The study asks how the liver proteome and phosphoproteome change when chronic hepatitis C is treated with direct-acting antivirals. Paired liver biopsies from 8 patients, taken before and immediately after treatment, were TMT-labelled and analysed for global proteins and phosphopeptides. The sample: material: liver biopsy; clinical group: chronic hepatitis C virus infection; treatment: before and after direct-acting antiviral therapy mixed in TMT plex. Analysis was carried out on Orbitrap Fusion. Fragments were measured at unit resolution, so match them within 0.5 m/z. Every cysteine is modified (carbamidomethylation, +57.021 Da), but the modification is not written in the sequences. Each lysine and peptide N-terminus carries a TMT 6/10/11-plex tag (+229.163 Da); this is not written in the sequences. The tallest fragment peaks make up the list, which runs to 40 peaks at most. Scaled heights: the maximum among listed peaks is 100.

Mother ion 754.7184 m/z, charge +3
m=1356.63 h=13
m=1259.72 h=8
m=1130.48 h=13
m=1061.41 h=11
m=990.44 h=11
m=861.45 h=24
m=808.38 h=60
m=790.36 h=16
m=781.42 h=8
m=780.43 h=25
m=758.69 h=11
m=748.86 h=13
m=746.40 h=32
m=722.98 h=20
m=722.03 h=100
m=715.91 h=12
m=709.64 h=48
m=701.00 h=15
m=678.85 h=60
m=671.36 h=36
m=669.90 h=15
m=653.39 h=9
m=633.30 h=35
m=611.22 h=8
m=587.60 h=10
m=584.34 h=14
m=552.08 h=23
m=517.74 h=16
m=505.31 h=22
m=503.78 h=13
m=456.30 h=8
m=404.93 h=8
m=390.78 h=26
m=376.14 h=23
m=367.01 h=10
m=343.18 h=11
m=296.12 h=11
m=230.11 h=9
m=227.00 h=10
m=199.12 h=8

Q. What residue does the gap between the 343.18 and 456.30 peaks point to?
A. Gap 113.12: leucine or isoleucine (L/I), residue mass 113.08.

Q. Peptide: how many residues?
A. Its length is 15 residues.

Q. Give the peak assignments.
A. 376.14 [y1], 505.31 [y2], 633.30 [y3], 746.40 [y4], 861.45 [y5], 990.44 [y6], 1061.41 [y7], 343.18 [b1], 456.30 [b2], 584.34 [b3], 671.36 [b4], 808.38 [b5], 404.93 [b5 2+], 517.74 [b7 2+], 758.69 [b11 2+], 1130.48 [y8-H3PO4], 1356.63 [y10-H3PO4], 678.85 [y10-H3PO4 2+], 653.39 [b4-H2O], 790.36 [b5-H2O], 709.64 [b11-H3PO4 2+], 780.43 [a5], 722.03 [precursor-H3PO4 3+], 748.86 [precursor-H2O 3+]

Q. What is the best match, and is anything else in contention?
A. LIQSHPES[Phospho]AEDLQEK - 99%

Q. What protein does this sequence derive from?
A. Spectrin alpha chain, non-erythrocytic 1 (SPTAN1, Q13813), residues 1299 to 1313.

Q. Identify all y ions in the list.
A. y1, y2, y3, y4, y5, y6 and y7.